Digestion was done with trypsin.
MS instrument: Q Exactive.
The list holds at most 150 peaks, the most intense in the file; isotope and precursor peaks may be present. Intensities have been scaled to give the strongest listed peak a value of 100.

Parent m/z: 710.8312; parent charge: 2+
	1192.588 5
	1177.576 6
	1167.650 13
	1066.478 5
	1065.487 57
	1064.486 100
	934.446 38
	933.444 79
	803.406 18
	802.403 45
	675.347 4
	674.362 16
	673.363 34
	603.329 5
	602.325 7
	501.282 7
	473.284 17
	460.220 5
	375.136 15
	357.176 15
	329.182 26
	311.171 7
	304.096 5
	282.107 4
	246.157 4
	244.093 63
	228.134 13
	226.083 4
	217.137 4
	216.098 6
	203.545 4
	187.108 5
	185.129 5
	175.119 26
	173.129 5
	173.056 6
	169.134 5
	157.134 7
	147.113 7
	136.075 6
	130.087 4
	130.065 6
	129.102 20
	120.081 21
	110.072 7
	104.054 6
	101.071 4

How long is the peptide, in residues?
Number of residues: 13.

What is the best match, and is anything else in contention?
GDAIMMEAENLAR
Match probability: 0.99

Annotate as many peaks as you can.
1064.486 y9+; 933.444 y8+; 244.093 b3+; 1065.487 y9+ M+1; 802.403 y7+; 934.446 y8+ M+1; 673.363 y6+; 329.182 a4+; 175.119 y1+; 803.406 y7+ M+1; 473.284 y4+; 674.362 y6+ M+1; 357.176 b4+; 228.134 int NL; 157.134 int AI-CO; 602.325 y5+; 216.098 a3+; 173.056 b2+; 1177.576 y10+; 104.054 imm(M); 603.329 y5+ M+1; 185.129 int AI; 246.157 y2+; 226.083 b3-H2O+

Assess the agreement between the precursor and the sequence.
Error in ppm: -0.6 (calculated m/z 710.8316).

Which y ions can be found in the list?
y1, y2, y4, y5, y6, y7, y8, y9 and y10.

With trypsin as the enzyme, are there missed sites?
No site was missed.